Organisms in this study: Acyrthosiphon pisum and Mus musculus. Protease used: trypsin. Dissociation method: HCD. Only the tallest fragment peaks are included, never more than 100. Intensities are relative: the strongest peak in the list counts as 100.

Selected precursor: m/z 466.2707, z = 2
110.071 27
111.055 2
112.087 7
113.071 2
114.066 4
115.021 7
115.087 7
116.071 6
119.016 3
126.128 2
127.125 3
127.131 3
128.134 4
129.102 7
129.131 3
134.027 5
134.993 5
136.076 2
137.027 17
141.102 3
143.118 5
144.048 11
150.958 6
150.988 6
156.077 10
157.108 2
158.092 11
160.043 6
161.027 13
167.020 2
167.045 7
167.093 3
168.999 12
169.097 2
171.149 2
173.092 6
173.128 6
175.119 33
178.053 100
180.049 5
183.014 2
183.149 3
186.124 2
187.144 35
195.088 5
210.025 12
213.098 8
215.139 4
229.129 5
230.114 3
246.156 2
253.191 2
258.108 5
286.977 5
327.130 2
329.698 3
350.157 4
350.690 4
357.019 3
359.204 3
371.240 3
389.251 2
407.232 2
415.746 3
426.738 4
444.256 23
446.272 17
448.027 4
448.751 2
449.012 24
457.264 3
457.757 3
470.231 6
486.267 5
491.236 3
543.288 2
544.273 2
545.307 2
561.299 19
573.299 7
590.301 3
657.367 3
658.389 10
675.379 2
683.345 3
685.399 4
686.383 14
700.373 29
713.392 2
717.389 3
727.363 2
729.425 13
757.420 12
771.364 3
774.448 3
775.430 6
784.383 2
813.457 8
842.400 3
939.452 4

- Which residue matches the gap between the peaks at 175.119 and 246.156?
  The spacing of 71.037 matches alanine (A), whose residue mass is 71.037.

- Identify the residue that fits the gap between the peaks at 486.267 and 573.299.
  Difference 87.032, in line with serine (S) (residue mass 87.032).

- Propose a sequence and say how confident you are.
  1. TLRDSLAR	firm

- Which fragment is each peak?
  m/z 175.12: y1
m/z 246.16: y2
m/z 446.27: y4
m/z 561.30: y5
m/z 359.20: y6^2
m/z 415.75: y7^2
m/z 215.14: b2
m/z 371.24: b3
m/z 486.27: b4
m/z 573.30: b5
m/z 686.38: b6
m/z 757.42: b7
m/z 157.11: y1-H2O
m/z 158.09: y1-NH3
m/z 229.13: y2-NH3
m/z 543.29: y5-H2O
m/z 544.27: y5-NH3
m/z 700.37: y6-NH3
m/z 350.69: y6-NH3^2
m/z 813.46: y7-NH3
m/z 407.23: y7-NH3^2
m/z 187.14: a2
m/z 545.31: a5
m/z 658.39: a6
m/z 729.43: a7
m/z 457.26: precursor-H2O^2
m/z 457.76: precursor-NH3^2
m/z 112.09: imm(R-NH3)

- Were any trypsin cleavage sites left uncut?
  1 altogether: after R3.

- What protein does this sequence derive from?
  Pendrin (Slc26a4, Q9R155, Mus musculus), residues 45 to 52.

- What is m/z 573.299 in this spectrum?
  mz=573.299; ion=b5; description=the first 5 residues (TLRDS), charge 1+

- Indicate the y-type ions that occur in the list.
  y1, y2, y4, y5, y6 and y7.